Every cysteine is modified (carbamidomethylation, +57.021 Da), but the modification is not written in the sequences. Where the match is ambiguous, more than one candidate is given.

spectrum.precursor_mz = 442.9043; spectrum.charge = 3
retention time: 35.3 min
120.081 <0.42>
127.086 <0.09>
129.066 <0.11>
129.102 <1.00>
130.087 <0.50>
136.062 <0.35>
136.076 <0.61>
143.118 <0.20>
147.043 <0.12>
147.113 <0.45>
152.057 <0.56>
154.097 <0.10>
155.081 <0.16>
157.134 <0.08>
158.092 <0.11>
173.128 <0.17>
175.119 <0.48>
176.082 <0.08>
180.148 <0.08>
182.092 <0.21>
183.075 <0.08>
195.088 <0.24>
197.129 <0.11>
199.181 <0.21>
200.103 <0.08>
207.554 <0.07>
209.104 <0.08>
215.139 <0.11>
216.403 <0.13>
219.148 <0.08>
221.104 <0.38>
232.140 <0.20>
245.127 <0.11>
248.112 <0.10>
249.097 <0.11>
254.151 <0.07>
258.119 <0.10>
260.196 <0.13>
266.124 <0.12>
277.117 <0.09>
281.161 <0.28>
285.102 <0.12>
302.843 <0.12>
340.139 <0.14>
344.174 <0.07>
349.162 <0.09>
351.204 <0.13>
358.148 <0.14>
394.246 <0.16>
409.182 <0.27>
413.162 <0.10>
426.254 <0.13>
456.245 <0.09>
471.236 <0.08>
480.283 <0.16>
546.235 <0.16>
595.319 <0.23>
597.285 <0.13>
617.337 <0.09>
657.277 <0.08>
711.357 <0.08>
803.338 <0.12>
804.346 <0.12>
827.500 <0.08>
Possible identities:
  M[+15.9949]HQIALHGYLK (prob. 0.99)
Intensity explained: 32%
Bond coverage: 7 of 10
Protein match: NADH dehydrogenase (ndh, B4EVE9)
Residues: 404-414
Precursor neutral mass: 1325.691 Da
Fragment ions: 129.102 [y1-H2O]; 130.087 [y1-NH3]; 136.076 [Imm-Y]; 147.113 [y1]; 221.104 [b2-CH4SO]; 260.196 [y2]; 285.102 [b2]; 349.162 [b3-CH4SO]; 413.162 [b3]; 480.283 [y4]; 597.285 [b5]; 617.337 [y5]

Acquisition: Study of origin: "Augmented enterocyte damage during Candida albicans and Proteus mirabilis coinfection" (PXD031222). The study covers Candida albicans and Proteus mirabilis HI4320. Experimental condition: strain: HI4320; medium: KBM cell culture medium; treatment: none (unconditioned medium); time: 5 h. The proteins had been digested by trypsin. Data were collected on Q Exactive HF.